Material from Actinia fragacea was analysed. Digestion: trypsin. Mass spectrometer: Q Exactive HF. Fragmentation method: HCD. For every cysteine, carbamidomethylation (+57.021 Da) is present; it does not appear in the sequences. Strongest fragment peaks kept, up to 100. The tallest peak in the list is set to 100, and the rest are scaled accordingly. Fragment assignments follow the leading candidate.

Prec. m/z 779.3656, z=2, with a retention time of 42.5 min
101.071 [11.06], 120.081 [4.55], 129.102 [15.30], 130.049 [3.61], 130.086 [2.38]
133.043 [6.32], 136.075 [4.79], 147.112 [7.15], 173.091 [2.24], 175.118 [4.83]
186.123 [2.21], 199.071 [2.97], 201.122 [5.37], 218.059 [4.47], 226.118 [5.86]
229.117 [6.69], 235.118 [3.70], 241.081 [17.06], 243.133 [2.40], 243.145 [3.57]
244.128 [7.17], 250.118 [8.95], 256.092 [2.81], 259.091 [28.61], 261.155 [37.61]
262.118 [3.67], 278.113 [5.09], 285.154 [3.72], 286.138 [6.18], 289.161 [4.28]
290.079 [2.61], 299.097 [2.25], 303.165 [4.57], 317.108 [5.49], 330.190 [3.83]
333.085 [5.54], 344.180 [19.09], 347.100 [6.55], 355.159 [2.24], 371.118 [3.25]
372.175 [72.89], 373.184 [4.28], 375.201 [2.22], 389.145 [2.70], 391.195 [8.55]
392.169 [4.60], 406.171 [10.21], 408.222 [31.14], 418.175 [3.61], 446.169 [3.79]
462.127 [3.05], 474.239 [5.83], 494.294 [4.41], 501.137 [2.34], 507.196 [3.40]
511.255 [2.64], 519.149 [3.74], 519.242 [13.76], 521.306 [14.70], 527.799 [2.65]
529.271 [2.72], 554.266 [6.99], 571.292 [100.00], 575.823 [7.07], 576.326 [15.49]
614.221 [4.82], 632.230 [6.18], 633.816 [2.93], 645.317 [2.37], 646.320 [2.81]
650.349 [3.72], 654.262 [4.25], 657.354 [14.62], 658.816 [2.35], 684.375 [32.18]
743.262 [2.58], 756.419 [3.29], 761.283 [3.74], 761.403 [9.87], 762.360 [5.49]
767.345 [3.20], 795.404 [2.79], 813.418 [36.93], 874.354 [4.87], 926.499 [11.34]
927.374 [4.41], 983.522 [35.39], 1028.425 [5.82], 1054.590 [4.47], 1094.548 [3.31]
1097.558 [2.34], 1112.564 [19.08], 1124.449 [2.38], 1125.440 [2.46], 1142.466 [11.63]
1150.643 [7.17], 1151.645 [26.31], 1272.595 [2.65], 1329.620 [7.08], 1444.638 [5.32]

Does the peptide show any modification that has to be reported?
The answer is no.

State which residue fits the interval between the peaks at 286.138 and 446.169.
Subtraction gives 160.031, which matches the residue mass of cysteine (C) with carbamidomethylation (160.031).

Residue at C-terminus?
Arginine, symbol R.

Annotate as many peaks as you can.
571.29 y5 | 813.42 y7 | 983.52 y9 | 684.38 y6 | 1112.56 y10 | 926.50 y8 | 101.07 immonium Q | 1329.62 y12 | 554.27 y5-NH3 | 229.12 b2 | 347.10 int(GCE) | 133.04 immonium C(cam) | 286.14 b3 | 632.23 b6 | 474.24 y4 | 333.09 int(DGC) | 201.12 a2 | 1444.64 y13 | 874.35 b8 | 175.12 y1 | 614.22 b6-H2O | 289.16 y2 | 446.17 b4 | 418.18 a4 | 1094.55 y10-H2O | 462.13 int(DGCE) | 795.40 y7-H2O | 1272.60 y11

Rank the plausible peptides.
IDGCEGLELPGQNR, very strong, 99%

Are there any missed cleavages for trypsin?
Zero.

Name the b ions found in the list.
b2, b3, b4, b6 and b8.

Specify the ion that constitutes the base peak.
The annotation at m/z 571.292 is y5, which stands for the last 5 residues (PGQNR), charge 1+.

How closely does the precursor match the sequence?
Taking 779.3699 as the calculated m/z, the error equals -5.6 ppm.